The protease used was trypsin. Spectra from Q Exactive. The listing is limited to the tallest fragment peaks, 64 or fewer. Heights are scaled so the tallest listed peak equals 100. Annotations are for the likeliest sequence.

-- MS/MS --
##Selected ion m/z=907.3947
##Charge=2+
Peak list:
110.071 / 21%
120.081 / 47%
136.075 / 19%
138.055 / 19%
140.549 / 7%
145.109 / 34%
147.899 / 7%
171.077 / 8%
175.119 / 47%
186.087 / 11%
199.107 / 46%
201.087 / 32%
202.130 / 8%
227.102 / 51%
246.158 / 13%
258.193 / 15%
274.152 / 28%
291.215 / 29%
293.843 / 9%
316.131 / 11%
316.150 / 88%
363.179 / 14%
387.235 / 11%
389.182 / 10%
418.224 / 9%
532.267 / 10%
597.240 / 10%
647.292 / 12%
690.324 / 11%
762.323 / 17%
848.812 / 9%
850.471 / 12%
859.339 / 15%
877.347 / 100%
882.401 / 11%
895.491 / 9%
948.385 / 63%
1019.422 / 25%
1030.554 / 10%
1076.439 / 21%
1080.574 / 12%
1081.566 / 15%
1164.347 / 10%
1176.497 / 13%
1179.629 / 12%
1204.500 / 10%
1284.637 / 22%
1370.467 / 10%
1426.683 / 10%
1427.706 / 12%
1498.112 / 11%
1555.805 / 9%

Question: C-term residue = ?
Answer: Alanine [A].

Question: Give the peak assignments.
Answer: 877.35 b7 | 316.15 y3 | 948.39 b8 | 227.10 int PE | 120.08 imm F | 199.11 int PE-28 | 145.11 whole tag | 201.09 y2-18 | 1019.42 b9 | 1076.44 b10 | 762.32 b6 | 258.19 b1 | 859.34 b7-18 | 647.29 b5 | 186.09 int GQ | 532.27 b4 | 1204.50 b11 | 418.22 b2

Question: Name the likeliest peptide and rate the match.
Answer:
* (+144.10)-LC(+57.02)GGDDDAAGQFFPEA: confident